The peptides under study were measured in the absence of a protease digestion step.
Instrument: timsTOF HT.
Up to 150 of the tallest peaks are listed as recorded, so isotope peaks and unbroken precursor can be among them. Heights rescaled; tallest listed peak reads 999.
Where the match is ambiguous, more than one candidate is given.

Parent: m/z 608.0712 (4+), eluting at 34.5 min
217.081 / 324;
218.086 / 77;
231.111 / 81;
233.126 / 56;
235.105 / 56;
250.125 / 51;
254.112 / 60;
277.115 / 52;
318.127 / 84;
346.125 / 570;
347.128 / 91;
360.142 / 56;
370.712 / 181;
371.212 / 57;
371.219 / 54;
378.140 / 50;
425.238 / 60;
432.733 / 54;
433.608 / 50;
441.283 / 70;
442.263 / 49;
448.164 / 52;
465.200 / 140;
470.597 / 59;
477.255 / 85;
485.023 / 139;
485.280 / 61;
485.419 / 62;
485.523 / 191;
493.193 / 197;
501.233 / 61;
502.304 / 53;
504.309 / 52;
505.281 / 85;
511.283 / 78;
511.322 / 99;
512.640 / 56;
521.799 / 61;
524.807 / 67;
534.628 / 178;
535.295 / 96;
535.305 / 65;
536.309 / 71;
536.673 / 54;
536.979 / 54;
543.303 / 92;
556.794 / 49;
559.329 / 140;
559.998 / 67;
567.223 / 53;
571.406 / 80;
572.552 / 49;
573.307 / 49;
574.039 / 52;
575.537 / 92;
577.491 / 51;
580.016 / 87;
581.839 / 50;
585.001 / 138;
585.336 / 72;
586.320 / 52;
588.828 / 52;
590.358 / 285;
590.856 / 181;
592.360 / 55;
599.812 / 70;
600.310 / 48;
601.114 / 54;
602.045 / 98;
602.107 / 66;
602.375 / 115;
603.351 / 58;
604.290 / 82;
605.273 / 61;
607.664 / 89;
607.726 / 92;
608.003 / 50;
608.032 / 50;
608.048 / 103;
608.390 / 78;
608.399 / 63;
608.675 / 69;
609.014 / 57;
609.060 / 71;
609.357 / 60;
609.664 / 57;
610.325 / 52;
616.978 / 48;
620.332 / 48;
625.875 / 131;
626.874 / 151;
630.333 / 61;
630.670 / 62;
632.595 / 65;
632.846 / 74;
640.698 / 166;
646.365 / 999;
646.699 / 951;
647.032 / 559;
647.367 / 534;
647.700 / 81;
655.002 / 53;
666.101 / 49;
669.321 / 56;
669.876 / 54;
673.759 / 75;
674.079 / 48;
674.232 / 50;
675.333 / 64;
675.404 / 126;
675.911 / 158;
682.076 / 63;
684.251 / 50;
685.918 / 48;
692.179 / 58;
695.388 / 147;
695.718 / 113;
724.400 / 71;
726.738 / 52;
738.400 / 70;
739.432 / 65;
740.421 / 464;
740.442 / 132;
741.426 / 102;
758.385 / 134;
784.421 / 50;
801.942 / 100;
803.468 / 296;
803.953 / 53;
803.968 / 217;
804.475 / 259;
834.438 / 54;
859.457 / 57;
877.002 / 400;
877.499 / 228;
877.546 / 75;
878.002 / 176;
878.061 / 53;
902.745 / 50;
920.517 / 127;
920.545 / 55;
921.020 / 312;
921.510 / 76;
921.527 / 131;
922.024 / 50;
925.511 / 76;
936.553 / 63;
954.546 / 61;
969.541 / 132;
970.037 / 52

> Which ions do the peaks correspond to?
b2 217.081; b2 isotope 218.086; a3 318.127; b3 346.125; b3 isotope 347.128; y6^2+ 370.712; y6^2+ isotope 371.212; a4 465.200; b4 493.193; y10-17^2+ 581.839; y16^3+ 585.001; y16^3+ isotope 585.336; y10^2+ 590.358; y10^2+ isotope 590.856; y11^2+ 625.875; y18^3+ 646.365; y18^3+ isotope 646.699; y18^3+ 2nd isotope 647.032; y18^3+ 3rd isotope 647.367; y12^2+ 675.404; y12^2+ isotope 675.911; y19^3+ 695.388; y19^3+ isotope 695.718; y20^3+ 738.400; y13^2+ 739.432; y6 740.421; y6 isotope 741.426; y15^2+ 803.468; y15^2+ isotope 803.968; y15^2+ 2nd isotope 804.475; y16^2+ 877.002; y16^2+ isotope 877.499; y16^2+ 2nd isotope 878.002; y17^2+ 920.517; y8-18 936.553; y8 954.546

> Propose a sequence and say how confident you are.
SEEFPSFGAQVAPKTLPWGPKR
Confidence in the match: confident